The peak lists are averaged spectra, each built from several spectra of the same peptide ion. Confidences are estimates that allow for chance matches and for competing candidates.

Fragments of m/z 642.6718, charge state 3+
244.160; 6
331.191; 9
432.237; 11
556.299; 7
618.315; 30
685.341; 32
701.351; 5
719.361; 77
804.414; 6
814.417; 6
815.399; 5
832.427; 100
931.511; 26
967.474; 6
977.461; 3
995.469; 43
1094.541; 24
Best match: KAQVEEFYVITWTSPK
Probability correct: 99%
Modified residues: none | Formula: C91H136N20O26 | Explained intensity: 70% | Bond coverage: 9 of 15 | Order not fixed by the main ion series: K1-E5, F7-Y8, P15-K16
Fragment matches: 719.36: y6, 995.47: b8, 685.34: b6, 618.32: y5, 931.51: y8, 1094.54: b9, 432.24: y4, 331.19: y3, 556.30: b5, 967.47: a8, 244.16: y2, 701.35: y6-H2O, 977.46: b8-H2O

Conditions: The sample originates from Zea mays. The method of fragmentation was CID.